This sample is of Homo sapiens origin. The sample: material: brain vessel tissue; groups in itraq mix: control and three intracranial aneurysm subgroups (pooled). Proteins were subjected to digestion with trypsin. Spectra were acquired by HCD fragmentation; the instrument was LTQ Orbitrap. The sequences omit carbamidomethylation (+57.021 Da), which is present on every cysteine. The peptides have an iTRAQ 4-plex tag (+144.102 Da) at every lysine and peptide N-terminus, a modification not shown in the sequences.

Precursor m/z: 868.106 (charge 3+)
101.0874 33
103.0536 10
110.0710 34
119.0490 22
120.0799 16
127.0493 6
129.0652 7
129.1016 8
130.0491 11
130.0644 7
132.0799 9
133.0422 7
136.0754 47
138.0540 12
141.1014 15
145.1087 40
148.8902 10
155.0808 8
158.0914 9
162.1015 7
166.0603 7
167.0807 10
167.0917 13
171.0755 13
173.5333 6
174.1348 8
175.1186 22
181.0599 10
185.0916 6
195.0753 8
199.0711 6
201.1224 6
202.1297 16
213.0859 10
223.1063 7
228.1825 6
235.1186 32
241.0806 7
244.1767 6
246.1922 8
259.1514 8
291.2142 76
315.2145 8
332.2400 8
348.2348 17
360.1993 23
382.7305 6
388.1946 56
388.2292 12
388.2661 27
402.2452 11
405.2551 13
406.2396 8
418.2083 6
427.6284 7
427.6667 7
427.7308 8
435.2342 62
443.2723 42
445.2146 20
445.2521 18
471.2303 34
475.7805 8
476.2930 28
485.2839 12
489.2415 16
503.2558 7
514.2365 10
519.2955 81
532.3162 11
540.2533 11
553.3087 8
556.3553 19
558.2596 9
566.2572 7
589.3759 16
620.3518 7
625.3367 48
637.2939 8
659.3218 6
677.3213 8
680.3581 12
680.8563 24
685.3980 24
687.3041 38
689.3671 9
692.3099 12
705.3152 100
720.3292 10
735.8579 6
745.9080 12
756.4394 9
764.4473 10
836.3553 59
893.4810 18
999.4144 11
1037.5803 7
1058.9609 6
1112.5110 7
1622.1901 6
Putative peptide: no confident match
Observed mass: 2601.296 Da